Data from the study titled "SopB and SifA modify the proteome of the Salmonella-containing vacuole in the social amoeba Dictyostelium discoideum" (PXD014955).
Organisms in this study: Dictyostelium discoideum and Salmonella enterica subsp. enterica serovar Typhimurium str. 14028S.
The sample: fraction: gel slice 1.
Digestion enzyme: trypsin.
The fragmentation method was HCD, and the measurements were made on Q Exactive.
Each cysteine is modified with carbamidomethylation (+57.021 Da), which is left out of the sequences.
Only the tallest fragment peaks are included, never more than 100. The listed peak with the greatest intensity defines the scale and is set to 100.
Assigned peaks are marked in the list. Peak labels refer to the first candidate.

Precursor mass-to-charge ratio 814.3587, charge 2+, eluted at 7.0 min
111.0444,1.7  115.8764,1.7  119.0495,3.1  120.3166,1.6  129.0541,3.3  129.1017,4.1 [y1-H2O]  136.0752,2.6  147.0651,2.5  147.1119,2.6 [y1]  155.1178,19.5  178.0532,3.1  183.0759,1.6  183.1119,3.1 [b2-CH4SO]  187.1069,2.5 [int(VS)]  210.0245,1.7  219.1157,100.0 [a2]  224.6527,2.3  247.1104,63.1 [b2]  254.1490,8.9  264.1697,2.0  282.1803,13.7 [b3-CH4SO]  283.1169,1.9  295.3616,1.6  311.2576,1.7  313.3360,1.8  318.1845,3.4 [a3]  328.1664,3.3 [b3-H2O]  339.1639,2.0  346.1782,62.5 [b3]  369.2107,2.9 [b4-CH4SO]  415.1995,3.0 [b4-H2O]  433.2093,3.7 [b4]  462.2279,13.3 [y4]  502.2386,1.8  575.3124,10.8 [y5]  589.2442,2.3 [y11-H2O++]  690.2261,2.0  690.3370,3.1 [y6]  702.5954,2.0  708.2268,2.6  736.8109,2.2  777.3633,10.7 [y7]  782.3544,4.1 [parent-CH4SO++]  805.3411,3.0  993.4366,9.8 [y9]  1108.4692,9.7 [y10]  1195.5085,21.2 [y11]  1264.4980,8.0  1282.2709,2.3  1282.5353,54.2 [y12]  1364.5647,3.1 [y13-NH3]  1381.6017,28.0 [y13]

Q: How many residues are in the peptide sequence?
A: 15 amino acid residues.

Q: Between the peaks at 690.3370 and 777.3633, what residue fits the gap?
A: Observed 87.0263, residue mass 87.0320, matched to serine (S).

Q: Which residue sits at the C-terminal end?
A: K, that is, lysine.

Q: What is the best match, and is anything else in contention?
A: M[Oxidation]VVSSDSESDLNSNK (secure, 99%)

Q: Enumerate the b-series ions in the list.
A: b2, b3 and b4.

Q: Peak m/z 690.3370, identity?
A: At m/z 690.3370: y6, corresponding to the last 6 residues (DLNSNK), charge 1+.

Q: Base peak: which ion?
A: Peak at m/z 219.1157, assigned a2: the first 2 residues (MV), charge 1+, minus CO.

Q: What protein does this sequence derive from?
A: Phosphatidylethanolamine N-methyltransferase (DDB_G0272678, Q86IF9, Dictyostelium discoideum), residues 97 to 111.